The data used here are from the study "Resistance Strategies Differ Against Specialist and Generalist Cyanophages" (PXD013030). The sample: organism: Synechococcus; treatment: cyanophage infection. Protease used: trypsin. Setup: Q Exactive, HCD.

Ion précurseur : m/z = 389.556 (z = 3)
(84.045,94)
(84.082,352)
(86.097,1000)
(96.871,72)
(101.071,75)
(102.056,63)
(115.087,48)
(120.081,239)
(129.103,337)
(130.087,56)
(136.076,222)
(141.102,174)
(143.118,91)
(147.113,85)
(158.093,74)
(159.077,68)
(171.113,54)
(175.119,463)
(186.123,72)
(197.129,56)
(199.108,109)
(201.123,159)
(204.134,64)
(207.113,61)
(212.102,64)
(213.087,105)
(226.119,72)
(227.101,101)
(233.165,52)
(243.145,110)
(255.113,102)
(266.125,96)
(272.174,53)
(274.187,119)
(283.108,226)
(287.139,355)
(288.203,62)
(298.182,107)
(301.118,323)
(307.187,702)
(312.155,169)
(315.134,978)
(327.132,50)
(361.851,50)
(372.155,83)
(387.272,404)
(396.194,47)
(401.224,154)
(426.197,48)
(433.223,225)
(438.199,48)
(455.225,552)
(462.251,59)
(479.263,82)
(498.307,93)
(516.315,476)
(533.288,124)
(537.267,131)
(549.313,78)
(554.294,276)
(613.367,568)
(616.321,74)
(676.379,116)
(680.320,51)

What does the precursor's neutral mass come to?
Applying (m/z − 1.00728) × 3 yields 1165.646 Da.

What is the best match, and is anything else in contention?
KNPDVPELVR
Match confidence: 0.99
Close rivals: none found

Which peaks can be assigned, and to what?
imm(E-H2O) (84.045); imm(K-NH3) (84.082); imm(L/I) (86.097); imm(E) (102.056); y1-NH3 (158.093); y1 (175.119); internal VP (197.129); internal PE-CO (199.108); internal NP (212.102); internal PD (213.087); b2-NH3 (226.119); internal PE (227.101); b2 (243.145); y2 (274.187); y5-H2O(2+) (298.182); y5(2+) (307.187); internal PDV (312.155); internal NPD (327.132); y3 (387.272); internal NPDV (426.197); b4-NH3 (438.199); b4 (455.225); y4-H2O (498.307); y4 (516.315); b5-NH3 (537.267); b5 (554.294); y5 (613.367)

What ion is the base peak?
m/z 86.097 is imm(L/I): the immonium ion of leucine or isoleucine.

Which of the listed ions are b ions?
b2, b4 and b5.

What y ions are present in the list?
y1, y2, y3, y4 and y5.

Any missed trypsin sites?
Number missed: 1, directly after K1.